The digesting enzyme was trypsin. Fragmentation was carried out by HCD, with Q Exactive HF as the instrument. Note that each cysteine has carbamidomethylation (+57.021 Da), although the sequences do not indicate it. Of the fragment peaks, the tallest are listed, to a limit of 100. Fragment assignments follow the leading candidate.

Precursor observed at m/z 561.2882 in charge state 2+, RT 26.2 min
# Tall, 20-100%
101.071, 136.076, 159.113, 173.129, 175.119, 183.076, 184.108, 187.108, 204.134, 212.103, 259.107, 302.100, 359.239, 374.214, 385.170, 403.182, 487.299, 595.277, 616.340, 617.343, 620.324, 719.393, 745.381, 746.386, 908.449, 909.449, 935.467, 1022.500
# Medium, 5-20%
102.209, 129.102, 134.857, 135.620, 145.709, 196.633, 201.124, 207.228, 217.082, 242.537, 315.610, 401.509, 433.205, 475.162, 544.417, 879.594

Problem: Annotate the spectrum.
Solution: {"y2": 204.134, "y6": 620.324, "y7": 719.393, "y9": 935.467, "y10": 1022.500, "b2": 187.108, "b4": 403.182, "y1-H2O": 129.102, "b4-H2O": 385.170, "a2": 159.113}

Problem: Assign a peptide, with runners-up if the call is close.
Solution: VSDTVSSEIGK, probability 99%

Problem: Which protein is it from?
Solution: Protein VTE6, chloroplastic (VTE6, Q9SYM0, Arabidopsis thaliana), residues 210 to 220 (shared; other genes: 2).